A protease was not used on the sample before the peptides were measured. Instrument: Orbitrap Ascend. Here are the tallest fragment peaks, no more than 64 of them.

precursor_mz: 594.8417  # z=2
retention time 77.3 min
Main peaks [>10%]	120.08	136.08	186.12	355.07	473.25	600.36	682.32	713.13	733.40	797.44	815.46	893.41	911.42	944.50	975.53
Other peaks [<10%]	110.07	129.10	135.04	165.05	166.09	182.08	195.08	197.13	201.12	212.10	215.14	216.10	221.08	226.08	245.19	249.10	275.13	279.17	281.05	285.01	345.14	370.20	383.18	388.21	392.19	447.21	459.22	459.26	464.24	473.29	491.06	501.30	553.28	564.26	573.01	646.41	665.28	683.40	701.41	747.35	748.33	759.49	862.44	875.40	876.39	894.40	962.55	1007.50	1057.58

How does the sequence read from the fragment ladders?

The precursor at m/z 594.8417 with charge 2+ has a neutral mass of 1187.669 Da.

Reading from the N-terminal end, the b series starts at a proton (1.007):
b2 275.13: +274.12 = tentatively H + H
b3 388.21: +113.08 = L/I
b4 501.30: +113.09 = L/I
b5 600.36: +99.06 = V
b6 701.41: +101.05 = T
b7 815.46: +114.05 = N
b8 944.50: +129.04 = E
b9 1057.58: +113.08 = L/I
Final b -> MH+ less water: 113.09 = L/I

Partial sequence: [274.12 Da]LLVTNELL. Read L as L or I.

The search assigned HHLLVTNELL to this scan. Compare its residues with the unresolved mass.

HH accounts for the 274.12 gap (calc. 274.118).
Total: 1187.666 Da calculated, 1187.669 Da from the precursor.

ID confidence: 99%
Annotated peaks: {"944.50": "b(8)", "815.46": "b(7)", "600.36": "b(5)", "797.44": "b(7)-H2O", "275.13": "b(2)", "701.41": "b(6)", "501.30": "b(4)", "388.21": "b(3)", "110.07": "immonium H", "1057.58": "b(9)", "245.19": "y(2)", "683.40": "b(6)-H2O", "345.14": "int(TNE)", "370.20": "b(3)-H2O"}